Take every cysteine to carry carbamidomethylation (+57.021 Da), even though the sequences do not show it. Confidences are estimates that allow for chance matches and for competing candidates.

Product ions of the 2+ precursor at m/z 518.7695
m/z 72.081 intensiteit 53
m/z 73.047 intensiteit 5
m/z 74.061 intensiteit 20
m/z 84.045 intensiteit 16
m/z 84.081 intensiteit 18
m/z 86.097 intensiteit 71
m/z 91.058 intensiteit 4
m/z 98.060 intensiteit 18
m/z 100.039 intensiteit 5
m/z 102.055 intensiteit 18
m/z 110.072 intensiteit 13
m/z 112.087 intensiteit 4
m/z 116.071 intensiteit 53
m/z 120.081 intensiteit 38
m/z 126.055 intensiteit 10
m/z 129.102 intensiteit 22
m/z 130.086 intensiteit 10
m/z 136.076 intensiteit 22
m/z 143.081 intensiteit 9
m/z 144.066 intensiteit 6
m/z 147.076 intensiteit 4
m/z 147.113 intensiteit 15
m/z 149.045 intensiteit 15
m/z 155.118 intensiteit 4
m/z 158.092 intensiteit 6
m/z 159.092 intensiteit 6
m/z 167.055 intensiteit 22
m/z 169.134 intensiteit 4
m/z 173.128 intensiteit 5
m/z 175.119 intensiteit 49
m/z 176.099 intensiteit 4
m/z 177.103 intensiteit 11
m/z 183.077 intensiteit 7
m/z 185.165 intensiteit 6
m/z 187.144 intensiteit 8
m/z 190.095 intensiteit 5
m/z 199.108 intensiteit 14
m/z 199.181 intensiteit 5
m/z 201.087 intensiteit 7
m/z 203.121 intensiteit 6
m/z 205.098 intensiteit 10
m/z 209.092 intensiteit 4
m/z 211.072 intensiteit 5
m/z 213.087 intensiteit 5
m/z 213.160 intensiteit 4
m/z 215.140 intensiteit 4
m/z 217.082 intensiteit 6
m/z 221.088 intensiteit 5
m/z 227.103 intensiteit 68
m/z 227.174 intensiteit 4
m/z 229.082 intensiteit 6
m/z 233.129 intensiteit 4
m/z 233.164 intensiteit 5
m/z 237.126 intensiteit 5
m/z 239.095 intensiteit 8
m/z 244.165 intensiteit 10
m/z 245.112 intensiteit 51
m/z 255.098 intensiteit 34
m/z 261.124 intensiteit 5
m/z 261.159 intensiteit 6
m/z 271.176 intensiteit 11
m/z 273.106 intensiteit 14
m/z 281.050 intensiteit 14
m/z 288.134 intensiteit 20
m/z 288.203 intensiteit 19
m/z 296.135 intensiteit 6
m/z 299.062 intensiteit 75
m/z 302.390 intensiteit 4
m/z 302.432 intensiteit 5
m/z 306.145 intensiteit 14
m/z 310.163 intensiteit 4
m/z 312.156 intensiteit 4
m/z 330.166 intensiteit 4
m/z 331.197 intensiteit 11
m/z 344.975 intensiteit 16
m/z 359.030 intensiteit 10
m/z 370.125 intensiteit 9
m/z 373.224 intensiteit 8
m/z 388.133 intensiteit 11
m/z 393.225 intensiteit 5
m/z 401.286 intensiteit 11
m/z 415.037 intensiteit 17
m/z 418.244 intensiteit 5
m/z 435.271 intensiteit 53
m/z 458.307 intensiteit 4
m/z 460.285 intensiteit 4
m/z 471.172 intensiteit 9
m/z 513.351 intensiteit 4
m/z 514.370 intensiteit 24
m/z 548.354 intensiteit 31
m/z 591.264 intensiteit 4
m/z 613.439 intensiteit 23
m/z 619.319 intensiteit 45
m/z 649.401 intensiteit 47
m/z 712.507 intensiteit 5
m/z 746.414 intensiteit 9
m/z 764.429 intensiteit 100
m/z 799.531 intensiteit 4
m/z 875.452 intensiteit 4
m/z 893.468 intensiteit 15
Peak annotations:
175.119 y(1)
288.203 y(2)
435.271 y(3)
548.354 y(4)
649.401 y(5)
764.429 y(6)
893.468 y(7)
144.066 b(1)
273.106 b(2)
388.133 b(3)
158.092 y(1)-17
271.176 y(2)-17
418.244 y(3)-17
746.414 y(6)-18
875.452 y(7)-18
255.098 b(2)-18
370.125 b(3)-18
471.172 b(4)-18
116.071 a(1)
245.112 a(2)
187.144 int(TI-28)
215.140 int(TI)
217.082 int(DT)
233.164 int(IF-28)
261.159 int(IF)
312.156 int(DTI-18)
330.166 int(DTI)
74.061 immonium T
84.045 immonium E-18
86.097 immonium L/I
102.055 immonium E
112.087 immonium R-17
120.081 immonium F
Peptide candidates: {"(+42.01)-TEDTIFLR": 0.85}
Precursor mass error: +0.7 ppm
Share of listed intensity explained: 48%
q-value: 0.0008
Neutral mass: 1035.524 Da
Order not fixed by the main ion series: none

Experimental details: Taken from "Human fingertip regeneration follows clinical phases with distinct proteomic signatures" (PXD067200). This one is from Homo sapiens. The sample: material: wound fluid; clinical group: fingertip amputation wound; treatment: silicone finger cap. Proteins were subjected to digestion with trypsin. For these measurements the instrument was Q Exactive HF.